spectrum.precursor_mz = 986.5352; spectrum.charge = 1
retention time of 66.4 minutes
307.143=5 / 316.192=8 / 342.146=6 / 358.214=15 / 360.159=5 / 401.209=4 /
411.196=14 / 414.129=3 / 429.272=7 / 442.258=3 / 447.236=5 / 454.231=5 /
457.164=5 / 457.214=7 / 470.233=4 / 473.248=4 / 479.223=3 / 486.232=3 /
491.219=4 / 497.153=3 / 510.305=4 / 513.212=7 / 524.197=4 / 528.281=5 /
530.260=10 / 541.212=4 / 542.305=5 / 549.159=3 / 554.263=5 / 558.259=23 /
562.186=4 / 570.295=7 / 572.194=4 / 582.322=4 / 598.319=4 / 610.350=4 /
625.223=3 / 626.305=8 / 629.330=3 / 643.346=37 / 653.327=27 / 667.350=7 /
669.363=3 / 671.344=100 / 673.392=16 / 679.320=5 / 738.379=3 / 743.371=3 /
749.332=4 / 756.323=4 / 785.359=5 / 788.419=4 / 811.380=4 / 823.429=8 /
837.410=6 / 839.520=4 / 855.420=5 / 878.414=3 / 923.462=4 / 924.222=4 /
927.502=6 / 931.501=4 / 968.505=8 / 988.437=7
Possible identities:
- TPDPFLPSL: 0.99
PTMs: none | Formula: C47H71N9O14 | Bonds covered: 6 of 8 | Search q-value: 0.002 | Species: Homo sapiens | Measured neutral mass: 985.528 Da | Order not fixed by the main ion series: T1-P2, P7-S8
Fragment annotation: 316.19 y3, 358.21 internal-PFL, 360.16 internal-DPF, 411.20 b4, 429.27 y4, 457.21 internal-PDPF, 473.25 internal-DPFL, 530.26 a5, 542.31 internal-PFLPS, 558.26 b5, 570.30 internal-PDPFL, 643.35 a6, 653.33 b6-H2O, 667.35 internal-PDPFLP, 671.34 b6, 673.39 y6, 788.42 y7, 837.41 b8-H2O, 855.42 b8, 968.51 p-H2O

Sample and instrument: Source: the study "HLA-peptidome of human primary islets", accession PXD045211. Organism: Homo sapiens. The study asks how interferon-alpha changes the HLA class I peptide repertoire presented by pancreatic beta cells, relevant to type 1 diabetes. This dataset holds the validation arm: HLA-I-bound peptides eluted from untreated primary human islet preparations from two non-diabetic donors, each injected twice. Experimental condition: material: pancreatic islets; clinical group: non-diabetic donor; treatment: none (untreated); extract: HLA class I-bound peptides (W6/32 immunoprecipitation). The peptides under study were measured in the absence of a protease digestion step. Instrument for these spectra: timsTOF SCP.